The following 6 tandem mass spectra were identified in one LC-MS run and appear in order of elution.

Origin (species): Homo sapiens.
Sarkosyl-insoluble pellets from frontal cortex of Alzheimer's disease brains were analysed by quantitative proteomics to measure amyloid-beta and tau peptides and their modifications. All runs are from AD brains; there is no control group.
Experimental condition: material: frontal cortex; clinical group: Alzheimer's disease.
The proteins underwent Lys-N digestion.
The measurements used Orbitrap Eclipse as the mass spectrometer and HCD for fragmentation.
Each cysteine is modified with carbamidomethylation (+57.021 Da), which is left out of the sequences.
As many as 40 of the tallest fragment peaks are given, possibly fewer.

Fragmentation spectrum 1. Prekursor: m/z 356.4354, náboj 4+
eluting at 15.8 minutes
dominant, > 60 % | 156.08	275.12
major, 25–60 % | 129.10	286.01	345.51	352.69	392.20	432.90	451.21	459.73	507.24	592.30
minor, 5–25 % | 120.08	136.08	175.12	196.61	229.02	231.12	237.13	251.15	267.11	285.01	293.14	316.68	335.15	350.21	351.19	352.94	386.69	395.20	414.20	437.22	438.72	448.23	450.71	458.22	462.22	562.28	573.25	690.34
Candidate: KKHHEEEIVHH (99%)
Modifications: none
Molecular formula: C62H95N21O18
Explained intensity: 42%
Bonds covered: 6 of 10
Protein's organism: Homo sapiens
Neutral mass: 1421.712 Da
Peak identities:
129.10  b2 2+
156.08  y1
196.61  y3 2+
275.12  y2-H2O
293.14  y2
386.69  b6-NH3 2+
392.20  y3
395.20  b6 2+
450.71  b7-H2O 2+
451.21  b7-NH3 2+
459.73  b7 2+

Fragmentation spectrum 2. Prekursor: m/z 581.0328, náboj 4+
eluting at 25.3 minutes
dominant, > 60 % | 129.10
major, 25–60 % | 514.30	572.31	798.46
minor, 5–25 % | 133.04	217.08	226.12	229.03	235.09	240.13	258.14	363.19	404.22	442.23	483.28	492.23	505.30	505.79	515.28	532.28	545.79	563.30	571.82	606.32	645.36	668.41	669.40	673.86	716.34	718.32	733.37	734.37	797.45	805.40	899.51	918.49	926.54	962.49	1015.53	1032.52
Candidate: KAESVCDGQAGQKTSEIQARGT (90%)
Modifications: only the fixed ones
Molecular formula: C92H157N31O37S
Explained intensity: 15%
Bonds covered: 7 of 21
Protein's organism: Homo sapiens
Neutral mass: 2320.102 Da
Peak identities:
133.04  immonium C(cam)
258.14  b5 2+
404.22  y4
515.28  b5
532.28  y5
545.79  y10 2+
645.36  y6
673.86  y13 2+
962.49  y9

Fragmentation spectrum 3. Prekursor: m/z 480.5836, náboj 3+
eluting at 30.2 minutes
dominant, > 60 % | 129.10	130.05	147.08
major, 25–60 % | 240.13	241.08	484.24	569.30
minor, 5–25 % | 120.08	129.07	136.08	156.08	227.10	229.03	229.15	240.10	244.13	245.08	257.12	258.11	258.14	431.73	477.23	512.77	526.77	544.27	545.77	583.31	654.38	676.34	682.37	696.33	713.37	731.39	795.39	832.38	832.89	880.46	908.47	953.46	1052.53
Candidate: KEPEPKDEVLQQ (99%)
Modifications: none
Molecular formula: C62H102N16O23
Explained intensity: 45%
Bonds covered: 6 of 11
Protein's organism: Homo sapiens
Neutral mass: 1438.729 Da
Peak identities:
129.07  y1-H2O
130.05  y1-NH3
147.08  y1
240.13  b2-H2O
257.12  y2-H2O
258.11  y2-NH3
258.14  b2
477.23  b8 2+
484.24  b4
526.77  b9 2+
583.31  b10 2+
682.37  internal PKDEVL
953.46  b8
1052.53  b9

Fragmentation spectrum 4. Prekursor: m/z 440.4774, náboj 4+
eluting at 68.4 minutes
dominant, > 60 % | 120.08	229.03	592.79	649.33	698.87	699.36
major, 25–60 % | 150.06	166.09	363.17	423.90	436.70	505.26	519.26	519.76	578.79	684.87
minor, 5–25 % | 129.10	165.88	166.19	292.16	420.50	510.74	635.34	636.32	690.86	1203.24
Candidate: KYREWHHFLVVNM (90%)
Modifications: none
Molecular formula: C83H119N23O18S
Explained intensity: 47%
Bonds covered: 5 of 12
Protein's organism: Homo sapiens
Neutral mass: 1757.880 Da
Peak identities:
120.08  immonium F
150.06  y1
363.17  y3
510.74  b7-NH3 2+
519.26  b7 2+
592.79  b8 2+
649.33  b9 2+
698.87  b10 2+

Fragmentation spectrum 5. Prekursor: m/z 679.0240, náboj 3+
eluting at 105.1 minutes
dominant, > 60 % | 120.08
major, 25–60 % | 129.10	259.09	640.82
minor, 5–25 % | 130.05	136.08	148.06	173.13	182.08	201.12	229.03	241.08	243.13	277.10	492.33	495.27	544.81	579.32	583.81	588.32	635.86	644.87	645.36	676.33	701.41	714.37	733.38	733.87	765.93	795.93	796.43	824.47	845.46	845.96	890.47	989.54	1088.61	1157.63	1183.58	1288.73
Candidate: KLHLPADDVVSIIEEVEE (99%)
Modifications: none
Molecular formula: C90H147N21O32
Explained intensity: 40%
Bonds covered: 10 of 17
Protein's organism: Homo sapiens
Neutral mass: 2034.050 Da
Peak identities:
130.05  y1-H2O
148.06  y1
259.09  y2-H2O
277.10  y2
492.33  b4
495.27  b9 2+
544.81  b10 2+
579.32  b11-H2O 2+
588.32  b11 2+
635.86  b12-H2O 2+
644.87  b12 2+
701.41  b13 2+
765.93  b14 2+
890.47  b8
989.54  b9
1088.61  b10
1157.63  b11-H2O
1288.73  b12

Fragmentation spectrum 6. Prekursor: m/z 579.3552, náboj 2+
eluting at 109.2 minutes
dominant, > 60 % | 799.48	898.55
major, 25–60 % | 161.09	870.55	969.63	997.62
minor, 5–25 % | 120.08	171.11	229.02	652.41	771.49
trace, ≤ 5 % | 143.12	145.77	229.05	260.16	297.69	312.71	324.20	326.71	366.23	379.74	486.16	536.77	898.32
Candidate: [+42.0106]-ALLRGVFVVAA (90%)
Modifications: acetylation on the N-terminus
Molecular formula: C55H92N14O13
Explained intensity: 83%
Bonds covered: 4 of 10
Protein's organism: Homo sapiens
Neutral mass: 1156.696 Da
Peak identities:
120.08  immonium F
143.12  internal VA-CO
161.09  y2
171.11  internal VA
260.16  y3
326.71  b6 2+
652.41  b6
771.49  a7
799.48  b7
870.55  a8
898.55  b8
997.62  b9